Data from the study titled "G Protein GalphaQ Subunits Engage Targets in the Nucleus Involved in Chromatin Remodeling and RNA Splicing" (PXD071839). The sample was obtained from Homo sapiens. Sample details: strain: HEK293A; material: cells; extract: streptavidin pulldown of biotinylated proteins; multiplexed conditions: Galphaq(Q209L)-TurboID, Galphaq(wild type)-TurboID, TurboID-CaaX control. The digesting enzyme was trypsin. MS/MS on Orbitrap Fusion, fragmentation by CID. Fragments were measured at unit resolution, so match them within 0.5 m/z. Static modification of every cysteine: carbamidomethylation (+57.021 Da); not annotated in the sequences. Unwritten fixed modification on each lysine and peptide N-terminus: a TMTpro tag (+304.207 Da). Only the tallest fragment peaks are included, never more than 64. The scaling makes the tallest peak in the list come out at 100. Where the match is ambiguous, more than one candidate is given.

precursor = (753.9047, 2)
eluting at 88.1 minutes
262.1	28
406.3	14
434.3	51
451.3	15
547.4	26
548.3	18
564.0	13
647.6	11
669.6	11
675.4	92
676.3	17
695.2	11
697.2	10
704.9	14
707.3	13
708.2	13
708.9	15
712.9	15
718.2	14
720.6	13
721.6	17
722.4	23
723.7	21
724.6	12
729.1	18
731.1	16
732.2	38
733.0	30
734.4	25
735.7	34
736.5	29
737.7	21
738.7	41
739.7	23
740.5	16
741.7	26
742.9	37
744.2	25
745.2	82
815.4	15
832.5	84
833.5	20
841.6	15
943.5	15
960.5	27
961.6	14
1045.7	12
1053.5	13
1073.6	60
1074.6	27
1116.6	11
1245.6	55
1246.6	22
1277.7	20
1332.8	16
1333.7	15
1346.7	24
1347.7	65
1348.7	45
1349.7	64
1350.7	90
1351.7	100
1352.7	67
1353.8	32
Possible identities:
1) EIQPCLAESR (0.99)
Mods: only the fixed ones | Formula: C57[13C]7H108N16[15N]2O21S | Calculated monoisotopic mass: 1505.7833 Da | Mass error: +7.7 ppm | Matched intensity: 38% | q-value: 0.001 | From protein: E3 ubiquitin-protein ligase BRE1B (RNF40, O75150) | Protein positions: 886-895 | Protein's organism: Homo sapiens | Measured neutral mass: 1505.795 Da | Stretches of unproven order: P4-L6
Interpreted peaks:
ion	m/z
y_2	262.1
a_1	406.3
b_1	434.3
b_2	547.4
b_3	675.4
b_3 M+1	676.3
p-18^2	745.2
y_7-17	815.4
y_7	832.5
y_7 M+1	833.5
y_8-17	943.5
y_8	960.5
y_8 M+1	961.6
b_6	1045.7
y_9	1073.6
y_9 M+1	1074.6
b_7	1116.6
b_8	1245.6
b_8 M+1	1246.6
b_9	1332.8
b_9 M+1	1333.7